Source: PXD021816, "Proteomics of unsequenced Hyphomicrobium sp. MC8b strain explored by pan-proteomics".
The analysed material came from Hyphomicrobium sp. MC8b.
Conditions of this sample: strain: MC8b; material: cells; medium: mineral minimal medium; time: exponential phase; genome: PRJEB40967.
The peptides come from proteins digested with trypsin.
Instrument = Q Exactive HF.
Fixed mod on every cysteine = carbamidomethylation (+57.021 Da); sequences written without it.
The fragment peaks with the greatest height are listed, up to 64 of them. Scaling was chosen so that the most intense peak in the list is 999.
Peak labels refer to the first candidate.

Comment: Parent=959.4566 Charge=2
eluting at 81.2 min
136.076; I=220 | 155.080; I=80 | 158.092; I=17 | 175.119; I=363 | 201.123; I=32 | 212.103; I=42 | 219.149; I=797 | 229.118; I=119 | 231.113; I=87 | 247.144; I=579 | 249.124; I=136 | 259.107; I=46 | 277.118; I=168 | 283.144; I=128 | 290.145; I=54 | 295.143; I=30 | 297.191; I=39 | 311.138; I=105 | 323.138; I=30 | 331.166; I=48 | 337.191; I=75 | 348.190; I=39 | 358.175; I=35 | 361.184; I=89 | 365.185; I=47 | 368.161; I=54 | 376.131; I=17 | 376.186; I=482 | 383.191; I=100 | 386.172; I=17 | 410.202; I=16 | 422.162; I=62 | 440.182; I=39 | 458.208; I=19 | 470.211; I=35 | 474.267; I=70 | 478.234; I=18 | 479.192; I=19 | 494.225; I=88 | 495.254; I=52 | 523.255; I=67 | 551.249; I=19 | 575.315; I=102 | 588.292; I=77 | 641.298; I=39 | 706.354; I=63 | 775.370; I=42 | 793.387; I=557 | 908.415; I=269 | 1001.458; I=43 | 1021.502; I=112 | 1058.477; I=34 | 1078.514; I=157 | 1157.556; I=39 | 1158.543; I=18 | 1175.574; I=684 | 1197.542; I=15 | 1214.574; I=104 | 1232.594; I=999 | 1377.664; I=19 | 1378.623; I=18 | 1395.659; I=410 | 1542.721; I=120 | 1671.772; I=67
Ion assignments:
- 1232.594: y12
- 219.149: a2
- 1175.574: y11
- 247.144: b2
- 793.387: y7
- 376.186: b3
- 1395.659: y13
- 175.119: y1
- 908.415: y8
- 136.076: immonium Y
- 277.118: int(EF)
- 1078.514: y10
- 249.124: int(EF-CO)
- 283.144: int(FY-CO)
- 1542.721: y14
- 229.118: int(VE)
- 1021.502: y9
- 311.138: int(FY)
- 1214.574: y12-H2O
- 575.315: y5
- 383.191: int(PGLD)
- 361.184: y3
- 155.080: int(GP)
- 588.292: y11 2+
- 474.267: y4
- 1671.772: y15
- 523.255: b4
- 706.354: y6
- 368.161: int(FYG)
- 290.145: y2
- 259.107: int(EF-H2O)
- 212.103: int(GPG)
- 775.370: y7-H2O
- 348.190: a3
- 1157.556: y11-H2O
- 440.182: int(EFY)
- 358.175: b3-H2O
- 201.123: int(VE-CO)
- 1158.543: y11-NH3
- 1378.623: y13-NH3
- 158.092: y1-NH3
Interpretation: FVEFYGPGLDSMTLADR
Estimated probability: 0.99
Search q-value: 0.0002
Precursor neutral mass: 1916.899 Da
Order not shown by the fragments: F1-V2